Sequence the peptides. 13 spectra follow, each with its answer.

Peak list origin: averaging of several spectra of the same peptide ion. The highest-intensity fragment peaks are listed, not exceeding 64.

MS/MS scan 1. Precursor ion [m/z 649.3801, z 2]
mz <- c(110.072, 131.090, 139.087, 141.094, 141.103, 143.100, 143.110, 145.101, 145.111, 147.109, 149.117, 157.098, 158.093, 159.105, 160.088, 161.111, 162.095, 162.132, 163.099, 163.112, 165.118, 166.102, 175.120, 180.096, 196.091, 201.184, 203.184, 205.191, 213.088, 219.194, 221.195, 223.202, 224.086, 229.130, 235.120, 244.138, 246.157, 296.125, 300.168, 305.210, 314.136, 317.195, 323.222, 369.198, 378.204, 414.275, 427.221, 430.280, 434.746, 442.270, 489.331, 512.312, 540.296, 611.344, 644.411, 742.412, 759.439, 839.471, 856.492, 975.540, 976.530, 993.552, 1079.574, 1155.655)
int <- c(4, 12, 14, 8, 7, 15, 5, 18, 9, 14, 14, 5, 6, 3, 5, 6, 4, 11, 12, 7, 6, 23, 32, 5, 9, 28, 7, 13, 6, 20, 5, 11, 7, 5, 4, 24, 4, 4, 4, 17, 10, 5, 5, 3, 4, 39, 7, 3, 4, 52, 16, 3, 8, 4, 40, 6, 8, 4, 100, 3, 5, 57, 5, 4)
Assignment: (itraq8)-HPDTLLAAR
Est. probability: 99%
Competing matches: none in contention
Fragment annotation:
  175.120 y1 +R
  246.157 y2 +A
  317.195 y3 +A
  430.280 y4 +L
  644.411 y6 +TL
  759.439 y7 +D
  856.492 y8 +P
  442.270 b1 +(itraq8)-H
  378.204 b4 2+ +PDT
  434.746 b5 2+ +L
  158.093 y1-NH3
  229.130 y2-NH3
  300.168 y3-NH3
  742.412 y7-NH3
  839.471 y8-NH3
  369.198 b4-H2O 2+
  414.275 a1
  296.125 PDT-H2O internal
  314.136 PDT internal
  427.221 PDTL internal
  611.344 PDTLLA internal
  110.072 immonium H
  305.210 cleaved tag

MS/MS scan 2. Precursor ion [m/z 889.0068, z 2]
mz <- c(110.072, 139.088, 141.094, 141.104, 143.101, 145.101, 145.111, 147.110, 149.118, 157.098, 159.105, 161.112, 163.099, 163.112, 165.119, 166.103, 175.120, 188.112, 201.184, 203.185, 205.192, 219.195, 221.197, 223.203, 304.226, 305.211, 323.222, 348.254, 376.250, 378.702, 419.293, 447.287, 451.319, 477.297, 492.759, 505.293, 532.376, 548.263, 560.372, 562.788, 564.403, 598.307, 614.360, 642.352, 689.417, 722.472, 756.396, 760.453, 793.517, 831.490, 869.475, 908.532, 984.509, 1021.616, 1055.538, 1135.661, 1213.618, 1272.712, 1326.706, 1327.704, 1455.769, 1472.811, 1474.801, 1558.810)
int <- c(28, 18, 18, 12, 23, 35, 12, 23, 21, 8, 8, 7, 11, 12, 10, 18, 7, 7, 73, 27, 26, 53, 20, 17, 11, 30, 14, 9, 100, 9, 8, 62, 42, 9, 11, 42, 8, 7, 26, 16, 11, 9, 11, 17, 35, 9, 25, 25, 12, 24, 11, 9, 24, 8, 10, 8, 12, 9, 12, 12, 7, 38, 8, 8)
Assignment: (itraq8)-AEHNLDASAIK(itraq8)
Est. probability: 99%
Competing matches: none in contention
Fragment annotation:
  451.319 y1 +K(itraq8)
  564.403 y2 +I
  722.472 y4 +SA
  793.517 y5 +A
  908.532 y6 +D
  1021.616 y7 +L
  1135.661 y8 +N
  1272.712 y9 +H
  376.250 b1 +(itraq8)-A
  505.293 b2 +E
  642.352 b3 +H
  756.396 b4 +N
  869.475 b5 +L
  984.509 b6 +D
  492.759 b6 2+
  1055.538 b7 +A
  1213.618 b9 +SA
  1326.706 b10 +I
  562.788 b8-H2O 2+
  598.307 b9-H2O 2+
  348.254 a1
  477.297 a2
  614.360 a3
  110.072 immonium H
  305.211 cleaved tag
  1327.704 b10 isotope

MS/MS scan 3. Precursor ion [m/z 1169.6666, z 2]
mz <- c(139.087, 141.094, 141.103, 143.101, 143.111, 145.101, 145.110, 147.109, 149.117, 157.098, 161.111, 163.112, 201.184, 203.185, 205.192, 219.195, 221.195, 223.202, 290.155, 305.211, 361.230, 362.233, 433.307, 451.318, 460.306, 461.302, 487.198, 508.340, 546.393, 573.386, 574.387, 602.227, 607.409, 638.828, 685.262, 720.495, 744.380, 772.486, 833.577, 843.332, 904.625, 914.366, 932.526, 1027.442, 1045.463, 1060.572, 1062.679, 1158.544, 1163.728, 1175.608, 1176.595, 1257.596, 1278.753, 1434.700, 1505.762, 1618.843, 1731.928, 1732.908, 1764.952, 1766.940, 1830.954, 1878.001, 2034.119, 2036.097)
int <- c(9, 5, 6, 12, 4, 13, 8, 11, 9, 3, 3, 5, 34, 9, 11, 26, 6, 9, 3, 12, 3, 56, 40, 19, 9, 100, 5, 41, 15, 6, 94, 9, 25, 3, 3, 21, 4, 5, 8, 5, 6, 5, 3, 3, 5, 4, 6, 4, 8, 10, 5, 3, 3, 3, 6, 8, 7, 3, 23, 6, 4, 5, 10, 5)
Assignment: (itraq8)-GVLPTC(cam)QDTGTAIIVGK(itraq8)
Est. probability: 99%
Competing matches: none in contention
Fragment annotation:
  451.318 y1 +K(itraq8)
  508.340 y2 +G
  607.409 y3 +V
  720.495 y4 +I
  833.577 y5 +I
  904.625 y6 +A
  1062.679 y8 +GT
  1163.728 y9 +T
  1278.753 y10 +D
  1764.952 y14
  1878.001 y15 +L
  362.233 b1 +(itraq8)-G
  461.302 b2 +V
  574.387 b3 +L
  772.486 b5 +PT
  932.526 b6 +C(cam)
  1060.572 b7 +Q
  1175.608 b8 +D
  1434.700 b11 +TGT
  1505.762 b12 +A
  1618.843 b13 +I
  1731.928 b14 +I
  433.307 a2
  546.393 a3
  157.098 VG internal
  487.198 PTC(cam)Q internal
  602.227 PTC(cam)QD internal
  305.211 cleaved tag
  1176.595 b8 isotope
  1732.908 b14 isotope

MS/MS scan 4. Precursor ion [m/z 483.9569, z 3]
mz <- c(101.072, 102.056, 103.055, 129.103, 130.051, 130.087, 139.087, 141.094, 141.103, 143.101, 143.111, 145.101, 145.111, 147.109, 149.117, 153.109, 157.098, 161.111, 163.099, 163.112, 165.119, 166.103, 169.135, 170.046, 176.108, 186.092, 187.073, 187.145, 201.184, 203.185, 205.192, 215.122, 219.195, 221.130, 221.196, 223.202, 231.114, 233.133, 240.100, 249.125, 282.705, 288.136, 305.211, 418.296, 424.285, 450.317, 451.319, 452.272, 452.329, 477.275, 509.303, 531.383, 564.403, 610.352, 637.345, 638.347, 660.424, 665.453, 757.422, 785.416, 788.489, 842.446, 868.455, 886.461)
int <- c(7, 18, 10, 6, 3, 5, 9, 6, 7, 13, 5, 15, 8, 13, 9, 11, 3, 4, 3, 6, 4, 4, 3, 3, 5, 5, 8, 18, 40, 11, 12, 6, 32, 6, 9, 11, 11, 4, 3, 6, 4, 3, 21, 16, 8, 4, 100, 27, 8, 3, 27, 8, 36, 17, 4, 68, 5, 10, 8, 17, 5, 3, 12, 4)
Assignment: (itraq8)-FGEFTLK(itraq8)
Est. probability: 99%
Competing matches: none in contention
Fragment annotation:
  451.319 y1 +K(itraq8)
  564.403 y2 +L
  282.705 y2 2+
  665.453 y3 +T
  509.303 b2 +(itraq8)-FG
  638.347 b3 +E
  785.416 b4 +F
  886.461 b5 +T
  868.455 b5-H2O
  424.285 a1
  610.352 a3
  757.422 a4
  187.073 GE internal
  221.130 FT-CO internal
  231.114 FT-H2O internal
  249.125 FT internal
  102.056 immonium E
  305.211 cleaved tag
  452.329 y1 isotope

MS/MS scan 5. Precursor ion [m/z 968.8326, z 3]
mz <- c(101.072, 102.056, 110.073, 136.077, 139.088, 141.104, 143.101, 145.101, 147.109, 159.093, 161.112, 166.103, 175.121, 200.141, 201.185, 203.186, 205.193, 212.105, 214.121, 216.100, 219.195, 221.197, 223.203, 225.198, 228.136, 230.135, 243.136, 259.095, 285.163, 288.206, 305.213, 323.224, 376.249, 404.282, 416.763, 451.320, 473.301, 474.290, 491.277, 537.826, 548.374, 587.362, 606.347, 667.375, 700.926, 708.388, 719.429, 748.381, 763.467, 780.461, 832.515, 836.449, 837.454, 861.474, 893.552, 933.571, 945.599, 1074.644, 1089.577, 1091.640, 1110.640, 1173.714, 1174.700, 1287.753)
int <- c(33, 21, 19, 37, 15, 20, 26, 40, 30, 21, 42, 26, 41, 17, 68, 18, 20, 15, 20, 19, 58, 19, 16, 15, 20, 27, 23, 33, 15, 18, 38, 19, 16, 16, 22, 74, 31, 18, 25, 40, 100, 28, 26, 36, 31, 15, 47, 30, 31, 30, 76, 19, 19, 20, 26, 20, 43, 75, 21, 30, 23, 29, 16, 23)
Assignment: (itraq8)-FTNILVDEFQDTNNIQYAWIR
Est. probability: 90%
Competing matches: none in contention
Fragment annotation:
  175.121 y1 +R
  288.206 y2 +I
  474.290 y3 +W
  708.388 y5 +YA
  836.449 y6 +Q
  667.375 b3 +(itraq8)-FTN
  780.461 b4 +I
  893.552 b5 +L
  101.072 immonium Q
  102.056 immonium E
  136.077 immonium Y
  159.093 immonium W
  305.213 cleaved tag
  837.454 y6 isotope

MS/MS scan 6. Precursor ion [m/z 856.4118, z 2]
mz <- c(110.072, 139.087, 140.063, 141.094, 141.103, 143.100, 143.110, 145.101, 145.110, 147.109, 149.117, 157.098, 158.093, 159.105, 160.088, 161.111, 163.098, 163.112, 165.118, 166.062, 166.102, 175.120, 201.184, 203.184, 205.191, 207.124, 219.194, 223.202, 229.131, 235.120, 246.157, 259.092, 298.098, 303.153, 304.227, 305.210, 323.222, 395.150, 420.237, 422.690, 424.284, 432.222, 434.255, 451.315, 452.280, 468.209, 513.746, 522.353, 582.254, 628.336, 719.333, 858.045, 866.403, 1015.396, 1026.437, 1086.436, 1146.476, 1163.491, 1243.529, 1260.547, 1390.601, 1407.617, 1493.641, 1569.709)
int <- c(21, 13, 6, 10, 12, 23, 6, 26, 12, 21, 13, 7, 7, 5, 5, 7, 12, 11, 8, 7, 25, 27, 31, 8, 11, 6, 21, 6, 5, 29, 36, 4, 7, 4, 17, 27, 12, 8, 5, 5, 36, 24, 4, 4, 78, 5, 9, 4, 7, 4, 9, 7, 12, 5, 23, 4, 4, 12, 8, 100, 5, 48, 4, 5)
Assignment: (itraq8)-FPHC(cam)FSAEGEAR
Est. probability: 99%
Competing matches: none in contention
Fragment annotation:
  175.120 y1 +R
  246.157 y2 +A
  432.222 y4 +GE
  719.333 y7 +SAE
  866.403 y8 +F
  1026.437 y9 +C(cam)
  1163.491 y10 +H
  582.254 y10 2+
  1260.547 y11 +P
  452.280 b1 +(itraq8)-F
  158.093 y1-NH3
  229.131 y2-NH3
  1146.476 y10-NH3
  1243.529 y11-NH3
  424.284 a1
  207.124 PH-CO internal
  235.120 PH internal
  298.098 HC(cam) internal
  395.150 PHC(cam) internal
  110.072 immonium H
  305.210 cleaved tag

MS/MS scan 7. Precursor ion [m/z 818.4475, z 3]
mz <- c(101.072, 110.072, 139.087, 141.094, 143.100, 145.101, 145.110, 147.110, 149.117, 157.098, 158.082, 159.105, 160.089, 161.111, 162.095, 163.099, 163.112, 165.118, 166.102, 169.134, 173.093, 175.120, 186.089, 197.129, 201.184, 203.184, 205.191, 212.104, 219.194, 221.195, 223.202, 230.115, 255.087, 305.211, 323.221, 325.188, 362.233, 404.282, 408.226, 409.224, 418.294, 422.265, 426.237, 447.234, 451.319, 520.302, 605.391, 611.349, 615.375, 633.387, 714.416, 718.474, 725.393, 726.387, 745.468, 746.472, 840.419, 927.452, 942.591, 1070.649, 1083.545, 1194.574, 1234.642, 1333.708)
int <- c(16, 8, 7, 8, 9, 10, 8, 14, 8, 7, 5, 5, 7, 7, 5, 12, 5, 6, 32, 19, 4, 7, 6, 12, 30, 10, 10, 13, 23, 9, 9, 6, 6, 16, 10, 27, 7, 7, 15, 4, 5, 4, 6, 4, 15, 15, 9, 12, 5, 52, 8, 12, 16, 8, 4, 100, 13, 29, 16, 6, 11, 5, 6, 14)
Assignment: (itraq8)-GGTLIPVQTAQGVSN(deam)NC(cam)K(itraq8)
Est. probability: 90%
Competing matches: (itraq8)-GGTLIPVQTAQGVSNN(deam)C(cam)K(itraq8) [5%]
The doubt is over which residue is modified.
Fragment annotation for the first candidate:
  451.319 y1 +K(itraq8)
  611.349 y2 +C(cam)
  725.393 y3 +N
  840.419 y4 +N(deam)
  927.452 y5 +S
  1083.545 y7 +GV
  362.233 b1 +(itraq8)-G
  520.302 b3 +GT
  633.387 b4 +L
  746.472 b5 +I
  942.591 b7 +PV
  1070.649 b8 +Q
  1194.574 y8-NH3
  615.375 b4-H2O
  605.391 a4
  718.474 a5
  325.188 PVQ internal
  426.237 PVQT internal
  101.072 immonium Q
  305.211 cleaved tag
  726.387 y3 isotope

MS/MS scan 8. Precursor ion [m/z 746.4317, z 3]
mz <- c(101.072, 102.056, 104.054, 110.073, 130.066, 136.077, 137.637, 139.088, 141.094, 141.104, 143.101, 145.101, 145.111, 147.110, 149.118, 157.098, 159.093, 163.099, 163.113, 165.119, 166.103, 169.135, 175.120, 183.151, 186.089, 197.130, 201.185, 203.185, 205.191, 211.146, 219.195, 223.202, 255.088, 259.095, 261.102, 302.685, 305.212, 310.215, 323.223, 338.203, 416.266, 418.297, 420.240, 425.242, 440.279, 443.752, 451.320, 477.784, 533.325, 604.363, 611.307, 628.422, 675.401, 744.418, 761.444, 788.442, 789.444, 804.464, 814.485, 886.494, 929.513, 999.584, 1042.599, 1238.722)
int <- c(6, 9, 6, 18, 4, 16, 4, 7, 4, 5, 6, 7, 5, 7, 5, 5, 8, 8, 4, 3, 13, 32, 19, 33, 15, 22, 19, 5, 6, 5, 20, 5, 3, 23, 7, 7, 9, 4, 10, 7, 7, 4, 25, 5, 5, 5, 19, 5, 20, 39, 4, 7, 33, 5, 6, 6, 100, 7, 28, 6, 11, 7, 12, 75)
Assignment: (itraq8)-DLAANPIPVLDGELVGALR
Est. probability: 99%
Competing matches: none in contention
Fragment annotation:
  175.120 y1 +R
  416.266 y4 +GAL
  628.422 y6 +LV
  814.485 y8 +GE
  929.513 y9 +D
  1042.599 y10 +L
  1238.722 y12 +PV
  420.240 b1 +(itraq8)-D
  533.325 b2 +L
  604.363 b3 +A
  675.401 b4 +A
  789.444 b5 +N
  886.494 b6 +P
  999.584 b7 +I
  761.444 a5
  157.098 VG internal
  169.135 PV-CO internal
  183.151 PI-CO internal
  186.089 AN internal
  197.130 PV internal
  211.146 PI internal
  310.215 IPV internal
  425.242 PVLD internal
  611.307 PVLDGE internal
  102.056 immonium E
  305.212 cleaved tag

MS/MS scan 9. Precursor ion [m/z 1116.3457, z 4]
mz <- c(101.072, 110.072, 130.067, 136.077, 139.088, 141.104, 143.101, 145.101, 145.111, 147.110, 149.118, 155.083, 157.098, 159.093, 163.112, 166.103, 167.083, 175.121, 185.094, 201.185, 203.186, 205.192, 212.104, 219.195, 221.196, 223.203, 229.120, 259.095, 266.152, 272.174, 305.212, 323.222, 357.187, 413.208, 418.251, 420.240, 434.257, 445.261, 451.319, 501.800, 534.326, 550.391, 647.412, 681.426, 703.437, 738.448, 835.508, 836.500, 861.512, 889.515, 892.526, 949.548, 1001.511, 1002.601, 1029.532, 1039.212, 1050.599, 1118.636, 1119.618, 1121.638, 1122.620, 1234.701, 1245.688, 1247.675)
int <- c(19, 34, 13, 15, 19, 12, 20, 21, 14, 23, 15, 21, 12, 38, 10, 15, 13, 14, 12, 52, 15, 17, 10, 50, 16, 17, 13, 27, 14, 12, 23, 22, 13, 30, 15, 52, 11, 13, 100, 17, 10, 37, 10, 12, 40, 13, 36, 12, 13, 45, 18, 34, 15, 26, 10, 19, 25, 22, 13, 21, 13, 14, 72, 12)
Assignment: (itraq8)-DLIGWIDQPSVELSN(deam)ALMHHPDIN(deam)LILATGGPGMVK(itraq8)
Est. probability: 90%
Competing matches: none in contention
Fragment annotation:
  451.319 y1 +K(itraq8)
  550.391 y2 +V
  681.426 y3 +M
  738.448 y4 +G
  835.508 y5 +P
  418.251 y5 2+
  892.526 y6 +G
  949.548 y7 +G
  1050.599 y8 +T
  1121.638 y9 +A
  1234.701 y10 +L
  420.240 b1 +(itraq8)-D
  703.437 b4 +LIG
  889.515 b5 +W
  1002.601 b6 +I
  1245.688 b8 +DQ
  1001.511 b24 3+
  1039.212 b25 3+ +L
  836.500 y14-NH3 2+
  861.512 a5
  155.083 GP internal
  157.098 PS-CO internal
  167.083 PS-H2O internal
  185.094 PS internal
  212.104 GGP internal
  229.120 ID internal
  413.208 PSVE internal
  101.072 immonium Q
  110.072 immonium H
  159.093 immonium W
  305.212 cleaved tag

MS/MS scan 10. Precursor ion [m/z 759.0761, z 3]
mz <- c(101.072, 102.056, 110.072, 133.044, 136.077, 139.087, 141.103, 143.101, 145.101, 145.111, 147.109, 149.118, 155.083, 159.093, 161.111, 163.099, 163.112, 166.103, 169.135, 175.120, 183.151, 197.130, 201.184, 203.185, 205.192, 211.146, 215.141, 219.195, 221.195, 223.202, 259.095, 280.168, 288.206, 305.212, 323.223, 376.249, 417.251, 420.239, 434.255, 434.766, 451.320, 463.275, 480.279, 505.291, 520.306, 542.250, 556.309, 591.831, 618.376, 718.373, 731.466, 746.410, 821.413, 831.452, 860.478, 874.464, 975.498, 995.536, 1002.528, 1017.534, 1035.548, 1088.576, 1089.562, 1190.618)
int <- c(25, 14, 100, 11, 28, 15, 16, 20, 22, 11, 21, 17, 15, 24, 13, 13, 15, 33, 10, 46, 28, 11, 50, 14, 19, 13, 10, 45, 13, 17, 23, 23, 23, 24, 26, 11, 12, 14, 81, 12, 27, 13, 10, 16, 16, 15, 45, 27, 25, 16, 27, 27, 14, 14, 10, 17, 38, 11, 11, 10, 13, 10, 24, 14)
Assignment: (itraq8)-EAILHGADAVYIGGPGFGAR
Est. probability: 99%
Competing matches: none in contention
Fragment annotation:
  175.120 y1 +R
  718.373 y8
  831.452 y9 +I
  434.255 b1 +(itraq8)-E
  505.291 b2 +A
  618.376 b3 +I
  731.466 b4 +L
  434.766 b5 2+ +H
  463.275 b6 2+ +G
  556.309 b8 2+ +AD
  591.831 b9 2+ +A
  102.056 immonium E
  110.072 immonium H
  136.077 immonium Y
  305.212 cleaved tag

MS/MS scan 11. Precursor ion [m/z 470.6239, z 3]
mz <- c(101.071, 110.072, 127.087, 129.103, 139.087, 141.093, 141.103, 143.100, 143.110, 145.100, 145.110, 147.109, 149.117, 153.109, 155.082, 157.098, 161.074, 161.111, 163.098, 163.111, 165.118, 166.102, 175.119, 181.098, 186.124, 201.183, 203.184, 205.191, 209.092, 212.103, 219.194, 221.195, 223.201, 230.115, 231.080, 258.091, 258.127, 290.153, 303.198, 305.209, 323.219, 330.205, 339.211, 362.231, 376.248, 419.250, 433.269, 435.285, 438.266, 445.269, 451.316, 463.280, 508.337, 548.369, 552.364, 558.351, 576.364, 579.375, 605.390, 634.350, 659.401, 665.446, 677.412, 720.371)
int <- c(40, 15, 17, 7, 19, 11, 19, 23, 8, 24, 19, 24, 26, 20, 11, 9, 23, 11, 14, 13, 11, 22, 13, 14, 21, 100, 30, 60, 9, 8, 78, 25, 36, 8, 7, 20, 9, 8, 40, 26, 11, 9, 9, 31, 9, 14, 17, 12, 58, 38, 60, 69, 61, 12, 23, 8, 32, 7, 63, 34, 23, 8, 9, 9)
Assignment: (itraq8)-GTLTQPGK(itraq8)
Est. probability: 99%
Competing matches: none in contention
Fragment annotation:
  451.316 y1 +K(itraq8)
  508.337 y2 +G
  605.390 y3 +P
  303.198 y3 2+
  362.231 b1 +(itraq8)-G
  463.280 b2 +T
  576.364 b3 +L
  677.412 b4 +T
  445.269 b2-H2O
  558.351 b3-H2O
  659.401 b4-H2O
  435.285 a2
  548.369 a3
  101.071 immonium Q
  305.209 cleaved tag

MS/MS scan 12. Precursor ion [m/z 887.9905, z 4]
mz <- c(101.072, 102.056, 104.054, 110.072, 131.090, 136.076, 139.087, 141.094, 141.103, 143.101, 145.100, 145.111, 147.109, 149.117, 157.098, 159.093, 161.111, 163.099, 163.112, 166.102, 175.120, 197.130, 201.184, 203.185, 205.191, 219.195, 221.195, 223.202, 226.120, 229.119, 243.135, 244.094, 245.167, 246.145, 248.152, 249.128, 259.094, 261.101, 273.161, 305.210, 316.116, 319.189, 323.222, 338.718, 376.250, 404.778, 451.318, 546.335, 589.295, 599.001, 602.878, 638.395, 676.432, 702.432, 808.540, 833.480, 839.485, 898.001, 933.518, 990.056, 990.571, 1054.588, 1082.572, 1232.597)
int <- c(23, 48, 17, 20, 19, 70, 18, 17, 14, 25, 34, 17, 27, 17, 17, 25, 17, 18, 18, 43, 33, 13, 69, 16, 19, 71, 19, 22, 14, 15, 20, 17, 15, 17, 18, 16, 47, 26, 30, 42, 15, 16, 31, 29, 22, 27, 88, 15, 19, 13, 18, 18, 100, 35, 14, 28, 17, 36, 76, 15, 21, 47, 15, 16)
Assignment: (itraq8)-AK(itraq8)PGELAQFDEALEFLVENYPQK(itraq8)
Est. probability: 99%
Competing matches: none in contention
Fragment annotation:
  451.318 y1 +K(itraq8)
  676.432 y3 +PQ
  338.718 y3 2+
  839.485 y4 +Y
  1082.572 y6 +EN
  376.250 b1 +(itraq8)-A
  808.540 b2 +K(itraq8)
  404.778 b2 2+
  546.335 b5 2+ +PGE
  602.878 b6 2+ +L
  638.395 b7 2+ +A
  702.432 b8 2+ +Q
  833.480 b10 2+ +FD
  898.001 b11 2+ +E
  933.518 b12 2+ +A
  990.056 b13 2+ +L
  1054.588 b14 2+ +E
  316.116 DEA internal
  101.072 immonium Q
  102.056 immonium E
  136.076 immonium Y
  305.210 cleaved tag
  990.571 b13 2+ isotope

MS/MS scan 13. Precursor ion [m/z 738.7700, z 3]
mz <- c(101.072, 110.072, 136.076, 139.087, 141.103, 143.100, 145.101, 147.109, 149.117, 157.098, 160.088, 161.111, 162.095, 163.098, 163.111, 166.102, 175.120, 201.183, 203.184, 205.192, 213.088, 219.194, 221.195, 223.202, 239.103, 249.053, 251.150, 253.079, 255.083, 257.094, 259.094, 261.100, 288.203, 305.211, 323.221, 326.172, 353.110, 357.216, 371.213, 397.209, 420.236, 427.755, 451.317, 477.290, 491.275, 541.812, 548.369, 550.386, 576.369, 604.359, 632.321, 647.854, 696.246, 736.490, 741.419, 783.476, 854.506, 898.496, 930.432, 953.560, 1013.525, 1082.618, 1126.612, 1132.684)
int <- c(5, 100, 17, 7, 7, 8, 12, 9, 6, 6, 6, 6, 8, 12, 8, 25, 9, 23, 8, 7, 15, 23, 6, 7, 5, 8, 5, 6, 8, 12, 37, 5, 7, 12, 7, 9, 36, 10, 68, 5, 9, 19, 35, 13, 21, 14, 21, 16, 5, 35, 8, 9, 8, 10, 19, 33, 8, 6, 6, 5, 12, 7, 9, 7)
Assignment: (itraq8)-GEIHIVEPDLASVVK(itraq8)
Est. probability: 99%
Competing matches: none in contention
Fragment annotation:
  451.317 y1 +K(itraq8)
  550.386 y2 +V
  736.490 y4 +SV
  1132.684 y8
  491.275 b2 +(itraq8)-GE
  604.359 b3 +I
  741.419 b4 +H
  371.213 b4 2+
  854.506 b5 +I
  427.755 b5 2+
  953.560 b6 +V
  477.290 b6 2+
  1082.618 b7 +E
  541.812 b7 2+
  647.854 b9 2+ +PD
  576.369 a3
  213.088 PD internal
  251.150 IH internal
  326.172 VEP internal
  357.216 ASVV internal
  397.209 PDLA internal
  110.072 immonium H
  305.211 cleaved tag

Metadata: The sample was prepared from Escherichia coli. These are HCD spectra.